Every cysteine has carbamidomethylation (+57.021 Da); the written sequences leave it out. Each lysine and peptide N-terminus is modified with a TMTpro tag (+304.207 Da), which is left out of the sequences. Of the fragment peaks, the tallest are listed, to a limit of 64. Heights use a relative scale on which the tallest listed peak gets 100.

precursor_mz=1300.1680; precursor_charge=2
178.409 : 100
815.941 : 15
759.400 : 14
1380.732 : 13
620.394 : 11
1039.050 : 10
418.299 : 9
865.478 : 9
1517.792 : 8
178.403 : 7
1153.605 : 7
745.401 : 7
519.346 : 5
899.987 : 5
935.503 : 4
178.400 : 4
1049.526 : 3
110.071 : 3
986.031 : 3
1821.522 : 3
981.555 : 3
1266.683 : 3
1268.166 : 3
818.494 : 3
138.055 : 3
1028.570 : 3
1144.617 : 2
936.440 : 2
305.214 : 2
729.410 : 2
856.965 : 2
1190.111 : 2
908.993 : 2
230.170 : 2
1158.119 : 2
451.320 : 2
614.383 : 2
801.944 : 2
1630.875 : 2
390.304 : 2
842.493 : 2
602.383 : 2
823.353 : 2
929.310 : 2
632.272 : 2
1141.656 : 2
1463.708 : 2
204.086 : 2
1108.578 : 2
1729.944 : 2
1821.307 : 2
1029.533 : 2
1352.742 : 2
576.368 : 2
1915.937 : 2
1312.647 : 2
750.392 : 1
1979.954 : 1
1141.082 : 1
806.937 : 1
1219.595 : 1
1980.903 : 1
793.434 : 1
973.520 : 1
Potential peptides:
1. LTTPTYGDLNHLVSATM[Oxidation]SGVTT (confidence 99%)
Modifications: oxidation on M17
Error: +1.6 ppm
Matched intensity: 44%
Bond coverage: 13 of 21
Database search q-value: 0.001
Precursor neutral mass: 2598.321 Da
Termini: one end was not made by the enzyme
Residues the ladder does not order: P4-T5, G7-D8, A15-V20
Ions assigned:
110.071 → Imm-H
305.214 → intact tag
390.304 → a1
418.299 → b1
519.346 → b2
602.383 → b3-H2O
620.394 → b3
750.392 → b11-H2O²⁺
759.400 → b11²⁺
806.937 → b12-H2O²⁺
815.941 → b12²⁺
818.494 → b5
856.965 → b13-NH3²⁺
865.478 → b13²⁺
899.987 → b14-H2O²⁺
908.993 → b14²⁺
935.503 → b15-H2O²⁺
981.555 → b6
986.031 → b16-H2O²⁺
1153.605 → b8
1190.111 → b20²⁺
1219.595 → y12
1266.683 → b9
1268.166 → prec-CH4SO²⁺
1352.742 → a10
1380.732 → b10
1517.792 → b11
1630.875 → b12
1729.944 → b13
1915.937 → y19-CH4SO
1979.954 → y19

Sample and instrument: Source species: Homo sapiens. Sample conditions: strain: HCT116; material: cell lysate; extract: soluble fraction after 48-58 °C heat gradient; multiplexed treatments: water control, O-acetyl-ADP-ribose, ADP-ribose, nicotinamide, NAD, AMP (1 mM each). The peptides result from digestion with trypsin. Mass spectrometer Orbitrap Fusion Lumos, fragmentation HCD.